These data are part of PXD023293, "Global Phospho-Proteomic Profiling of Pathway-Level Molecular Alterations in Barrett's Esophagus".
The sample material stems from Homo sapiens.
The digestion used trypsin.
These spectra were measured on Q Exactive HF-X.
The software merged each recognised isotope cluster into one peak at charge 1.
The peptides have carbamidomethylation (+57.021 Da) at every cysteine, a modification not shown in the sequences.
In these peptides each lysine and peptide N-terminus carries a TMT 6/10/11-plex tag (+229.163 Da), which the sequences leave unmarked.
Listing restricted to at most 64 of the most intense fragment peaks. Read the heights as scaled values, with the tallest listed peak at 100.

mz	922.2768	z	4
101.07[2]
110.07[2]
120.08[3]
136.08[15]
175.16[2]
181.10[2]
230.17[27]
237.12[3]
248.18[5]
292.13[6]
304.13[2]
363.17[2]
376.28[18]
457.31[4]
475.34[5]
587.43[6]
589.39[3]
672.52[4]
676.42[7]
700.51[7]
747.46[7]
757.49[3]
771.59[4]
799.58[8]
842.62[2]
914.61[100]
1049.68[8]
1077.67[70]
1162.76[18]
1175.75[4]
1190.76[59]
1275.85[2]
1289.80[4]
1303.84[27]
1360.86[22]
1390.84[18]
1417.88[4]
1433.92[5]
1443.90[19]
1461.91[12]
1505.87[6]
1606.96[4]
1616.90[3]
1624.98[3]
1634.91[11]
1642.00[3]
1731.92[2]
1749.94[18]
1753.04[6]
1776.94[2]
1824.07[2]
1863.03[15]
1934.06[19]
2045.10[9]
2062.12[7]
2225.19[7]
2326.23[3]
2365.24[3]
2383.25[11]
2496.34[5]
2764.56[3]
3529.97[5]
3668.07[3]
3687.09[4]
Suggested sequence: KLVDYILGTYQAIDEDTNKAASNVK
Confidence: 99%
Precursor mass error: +0.8 ppm; Share of listed intensity explained: 92%; Bond coverage: 23 of 24; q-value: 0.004; Source protein: Desmoglein-3 (DSG3, P32926); Position in protein: 400-424; Organism: Homo sapiens; Measured neutral mass: 3685.078 Da
Fragment ions:
101.07  immonium Q
136.08  immonium Y
230.17  tag ion
292.13  internal YQ
363.17  internal YQA
376.28  y1
475.34  y2
587.43  b1
589.39  y3
672.52  a2
676.42  y4
700.51  b2
747.46  y5
771.59  a3
799.58  b3
914.61  b4
1049.68  a5
1077.67  b5
1162.76  a6
1175.75  y7
1190.76  b6
1275.85  a7
1289.80  y8
1303.84  b7
1360.86  b8
1390.84  y9
1433.92  a9
1443.90  b9-H2O
1461.91  b9
1505.87  y10
1606.96  b10-H2O
1616.90  y11-H2O
1624.98  b10
1634.91  y11
1731.92  y12-H2O
1749.94  y12
1753.04  b11
1824.07  b12
1863.03  y13
1934.06  y14
2045.10  y15-NH3
2062.12  y15
2225.19  y16
2326.23  y17
2365.24  y18-H2O
2383.25  y18
2496.34  y19